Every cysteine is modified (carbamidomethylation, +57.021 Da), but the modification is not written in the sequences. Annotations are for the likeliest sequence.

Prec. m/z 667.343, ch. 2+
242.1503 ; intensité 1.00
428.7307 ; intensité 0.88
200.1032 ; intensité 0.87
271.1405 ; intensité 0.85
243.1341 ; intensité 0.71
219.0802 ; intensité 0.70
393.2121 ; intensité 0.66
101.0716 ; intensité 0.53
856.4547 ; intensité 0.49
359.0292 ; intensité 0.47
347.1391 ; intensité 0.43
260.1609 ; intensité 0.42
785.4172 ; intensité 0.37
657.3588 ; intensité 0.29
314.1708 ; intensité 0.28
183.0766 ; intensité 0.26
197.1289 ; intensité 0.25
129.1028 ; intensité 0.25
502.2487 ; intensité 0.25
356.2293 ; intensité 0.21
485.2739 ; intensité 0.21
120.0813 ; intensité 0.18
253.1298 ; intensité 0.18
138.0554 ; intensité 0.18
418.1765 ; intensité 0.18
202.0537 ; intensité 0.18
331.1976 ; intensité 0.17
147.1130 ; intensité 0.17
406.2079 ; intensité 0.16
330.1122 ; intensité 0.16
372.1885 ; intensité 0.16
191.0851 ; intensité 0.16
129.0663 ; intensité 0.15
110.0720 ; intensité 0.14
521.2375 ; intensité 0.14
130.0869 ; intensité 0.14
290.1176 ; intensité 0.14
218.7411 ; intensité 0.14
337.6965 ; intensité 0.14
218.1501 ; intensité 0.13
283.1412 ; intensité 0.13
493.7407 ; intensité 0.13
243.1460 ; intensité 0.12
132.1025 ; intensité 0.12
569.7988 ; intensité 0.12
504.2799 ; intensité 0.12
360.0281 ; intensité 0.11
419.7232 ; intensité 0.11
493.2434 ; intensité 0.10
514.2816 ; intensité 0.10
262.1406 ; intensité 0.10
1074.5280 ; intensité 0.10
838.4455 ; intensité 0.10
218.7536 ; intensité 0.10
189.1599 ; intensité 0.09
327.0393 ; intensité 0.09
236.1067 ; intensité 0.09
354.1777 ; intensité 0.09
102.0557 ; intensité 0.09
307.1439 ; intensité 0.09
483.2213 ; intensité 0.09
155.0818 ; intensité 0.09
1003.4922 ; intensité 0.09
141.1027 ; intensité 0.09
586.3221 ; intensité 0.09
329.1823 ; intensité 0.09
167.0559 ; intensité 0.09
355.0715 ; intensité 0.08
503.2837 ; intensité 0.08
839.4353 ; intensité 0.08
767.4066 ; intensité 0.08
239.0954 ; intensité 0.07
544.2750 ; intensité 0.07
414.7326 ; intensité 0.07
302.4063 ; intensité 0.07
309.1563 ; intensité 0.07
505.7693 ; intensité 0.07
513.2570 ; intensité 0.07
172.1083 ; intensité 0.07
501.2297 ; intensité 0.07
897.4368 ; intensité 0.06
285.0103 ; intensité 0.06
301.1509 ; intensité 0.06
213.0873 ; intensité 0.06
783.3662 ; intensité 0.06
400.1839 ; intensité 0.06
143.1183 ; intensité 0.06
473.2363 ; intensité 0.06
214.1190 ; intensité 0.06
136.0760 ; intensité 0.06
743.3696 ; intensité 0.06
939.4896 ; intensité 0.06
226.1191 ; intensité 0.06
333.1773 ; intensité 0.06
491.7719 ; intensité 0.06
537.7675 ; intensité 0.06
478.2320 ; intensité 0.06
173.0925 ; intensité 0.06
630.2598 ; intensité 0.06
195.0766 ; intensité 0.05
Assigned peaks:
132.1025 y1 +L
260.1609 y2 +Q
331.1976 y3 +A
478.2320 y4 +M(+15.99)
356.2293 b2 +IK(+114.04)
485.2739 b3 +E
586.3221 b4 +T
657.3588 b5 +A
329.1823 b5²⁺
785.4172 b6 +Q
393.2121 b6²⁺
856.4547 b7 +A
428.7307 b7²⁺
1003.4922 b8 +M(+15.99)
502.2487 b8²⁺
1074.5280 b9 +A
537.7675 b9²⁺
242.1503 y2-H2O
243.1341 y2-NH3
314.1708 y3-NH3
767.4066 b6-H2O
838.4455 b7-H2O
839.4353 b7-NH3
419.7232 b7-H2O²⁺
939.4896 b8-CH4SO
493.2434 b8-H2O²⁺
493.7407 b8-NH3²⁺
271.1405 int AQA
283.1412 int TAQ-H2O
290.1176 int AM(+15.99)A
301.1509 int TAQ
347.1391 int QAM(+15.99)
372.1885 int TAQA
418.1765 int AQAM(+15.99)
473.2363 int K(+114.04)ET
544.2750 int K(+114.04)ETA
101.0716 immonium Q
102.0557 immonium E
Best match: IK(+114.04)ETAQAM(+15.99)AQL (0.98)
PTMs: a diglycine remnant of ubiquitin on K2 and oxidation on M8
Chemical formula: C55H96N16O20S
Calculated mass: 1332.6708 Da
Share of listed intensity explained: 54%
Bonds covered: 9 of 10
Protein match: Exostosin-2 (EXT2, Q93063)
Protein positions: 167-177
Organism: Homo sapiens
Residues whose order the peaks leave open: I1-K2

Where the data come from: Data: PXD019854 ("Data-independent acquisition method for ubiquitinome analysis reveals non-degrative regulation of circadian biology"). Biological source: Homo sapiens. Sample conditions: strain: U2OS; material: cells; treatment: MG132 (proteasome inhibitor); dose: 10 µM; time: 4 h; medium: DMEM with 10% fetal bovine serum; extract: diGly (K-ε-GG) antibody enrichment; fraction: pool P2. Proteins were proteolysed with trypsin. For these measurements the instrument was Q Exactive and fragmentation was done by HCD.